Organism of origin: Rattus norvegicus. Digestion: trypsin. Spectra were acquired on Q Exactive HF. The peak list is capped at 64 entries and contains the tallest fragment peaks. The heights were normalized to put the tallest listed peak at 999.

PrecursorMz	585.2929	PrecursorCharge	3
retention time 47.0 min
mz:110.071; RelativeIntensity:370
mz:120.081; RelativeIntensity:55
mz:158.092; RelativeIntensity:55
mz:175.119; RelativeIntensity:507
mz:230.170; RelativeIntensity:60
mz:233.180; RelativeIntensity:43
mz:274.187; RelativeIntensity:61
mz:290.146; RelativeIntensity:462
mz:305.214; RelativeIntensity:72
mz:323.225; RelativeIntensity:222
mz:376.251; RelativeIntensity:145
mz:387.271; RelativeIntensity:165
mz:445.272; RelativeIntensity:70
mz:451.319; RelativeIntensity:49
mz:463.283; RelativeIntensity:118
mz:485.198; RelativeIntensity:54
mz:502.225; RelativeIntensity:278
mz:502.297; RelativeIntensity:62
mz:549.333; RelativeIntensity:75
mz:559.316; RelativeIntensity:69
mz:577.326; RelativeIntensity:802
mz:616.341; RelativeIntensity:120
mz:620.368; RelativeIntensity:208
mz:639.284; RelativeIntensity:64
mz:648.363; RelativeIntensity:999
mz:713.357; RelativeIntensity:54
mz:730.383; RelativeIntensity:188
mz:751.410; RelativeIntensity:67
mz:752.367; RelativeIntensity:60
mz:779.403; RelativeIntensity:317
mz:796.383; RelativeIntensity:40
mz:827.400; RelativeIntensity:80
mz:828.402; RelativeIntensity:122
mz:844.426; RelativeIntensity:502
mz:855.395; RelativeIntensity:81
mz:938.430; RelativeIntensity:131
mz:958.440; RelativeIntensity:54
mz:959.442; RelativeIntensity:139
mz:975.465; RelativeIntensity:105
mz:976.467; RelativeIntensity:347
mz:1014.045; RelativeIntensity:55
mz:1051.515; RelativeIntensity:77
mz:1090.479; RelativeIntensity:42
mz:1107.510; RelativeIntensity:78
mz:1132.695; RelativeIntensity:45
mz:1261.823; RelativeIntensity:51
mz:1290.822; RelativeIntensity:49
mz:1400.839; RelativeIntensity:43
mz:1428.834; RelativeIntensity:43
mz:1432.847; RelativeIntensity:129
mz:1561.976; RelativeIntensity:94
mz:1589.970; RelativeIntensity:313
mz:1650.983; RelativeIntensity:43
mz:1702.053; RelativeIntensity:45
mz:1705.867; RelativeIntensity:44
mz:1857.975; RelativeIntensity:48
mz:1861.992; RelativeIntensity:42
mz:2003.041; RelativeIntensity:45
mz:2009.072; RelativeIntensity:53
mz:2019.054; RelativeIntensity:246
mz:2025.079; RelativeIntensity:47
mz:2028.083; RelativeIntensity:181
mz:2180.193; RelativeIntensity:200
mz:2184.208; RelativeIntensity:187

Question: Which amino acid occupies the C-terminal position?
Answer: R, arginine.

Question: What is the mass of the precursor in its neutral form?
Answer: Subtract 1.00728 from the m/z and multiply the result by 3: 1752.857 Da.

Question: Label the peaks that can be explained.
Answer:
* 158.092 = y1-NH3
* 175.119 = y1
* 274.187 = y2
* 305.214 = whole tag
* 376.251 = b1
* 387.271 = y3
* 445.272 = b2-H2O
* 463.283 = b2
* 502.297 = y4
* 549.333 = a3
* 559.316 = b3-H2O
* 577.326 = b3
* 616.341 = y5
* 620.368 = a4
* 648.363 = b4
* 713.357 = y6-NH3
* 730.383 = y6
* 751.410 = a5
* 779.403 = b5
* 827.400 = y7-NH3
* 844.426 = y7
* 958.440 = y8-NH3
* 975.465 = y8

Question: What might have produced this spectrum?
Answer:
1. (+304.21)-ASNAMMNNNDLVR (99%)

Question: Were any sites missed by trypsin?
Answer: It has none.

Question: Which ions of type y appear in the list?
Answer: y1, y2, y3, y4, y5, y6, y7 and y8.

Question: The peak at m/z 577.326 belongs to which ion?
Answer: m/z 577.326 = b3; the first 3 residues (ASN), charge 1+.

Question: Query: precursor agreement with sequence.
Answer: The deviation from the calculated m/z of 585.2930 is -0.2 ppm.